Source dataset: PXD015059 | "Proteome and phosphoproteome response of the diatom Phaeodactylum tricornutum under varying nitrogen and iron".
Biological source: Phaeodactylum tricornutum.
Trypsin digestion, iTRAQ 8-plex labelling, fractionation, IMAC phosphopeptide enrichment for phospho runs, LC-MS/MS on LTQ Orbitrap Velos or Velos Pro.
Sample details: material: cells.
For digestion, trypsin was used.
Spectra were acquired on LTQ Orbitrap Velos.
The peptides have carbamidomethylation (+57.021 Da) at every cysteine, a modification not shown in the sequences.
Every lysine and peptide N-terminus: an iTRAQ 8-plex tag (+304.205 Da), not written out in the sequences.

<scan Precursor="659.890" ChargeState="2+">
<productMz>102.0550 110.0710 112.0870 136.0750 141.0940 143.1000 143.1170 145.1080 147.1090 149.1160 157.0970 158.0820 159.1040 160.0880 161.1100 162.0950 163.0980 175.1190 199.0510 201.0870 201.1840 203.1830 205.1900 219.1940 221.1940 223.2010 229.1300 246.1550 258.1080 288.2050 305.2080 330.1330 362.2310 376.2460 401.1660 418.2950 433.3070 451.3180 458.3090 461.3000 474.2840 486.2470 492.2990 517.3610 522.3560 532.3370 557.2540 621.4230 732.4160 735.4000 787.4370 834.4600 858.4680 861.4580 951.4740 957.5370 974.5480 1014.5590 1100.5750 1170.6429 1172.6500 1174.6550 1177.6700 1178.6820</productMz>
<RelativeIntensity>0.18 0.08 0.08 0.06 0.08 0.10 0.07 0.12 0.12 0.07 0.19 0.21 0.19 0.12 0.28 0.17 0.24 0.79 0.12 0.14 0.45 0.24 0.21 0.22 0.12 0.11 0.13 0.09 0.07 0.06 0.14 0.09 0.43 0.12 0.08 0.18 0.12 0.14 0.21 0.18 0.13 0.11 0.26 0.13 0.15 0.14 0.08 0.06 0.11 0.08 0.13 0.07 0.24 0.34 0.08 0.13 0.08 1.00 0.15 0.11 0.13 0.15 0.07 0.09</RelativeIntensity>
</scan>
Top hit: GVAEAEIVAR (99%)
PTMs: only the fixed ones | Molecular formula: C50[13C]7H99N16[15N]O18 | Calculated mass: 1317.7559 Da | Intensity explained: 32% | Bonds covered: 8 of 9 | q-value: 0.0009 | Protein: CWF21 domain-containing protein (PTTT1_LOCUS28223, A0A8J9SP20) | Protein's organism: Phaeodactylum tricornutum
Fragment assignments: 102.0550 -> immonium E, 112.0870 -> immonium R-17, 175.1190 -> y1, 229.1300 -> y2-17, 246.1550 -> y2, 362.2310 -> b1, 401.1660 -> internal AEAE, 433.3070 -> a2, 458.3090 -> y4, 461.3000 -> b2, 532.3370 -> b3, 732.4160 -> b5, 787.4370 -> y7, 858.4680 -> y8, 861.4580 -> b6, 957.5370 -> y9, 974.5480 -> b7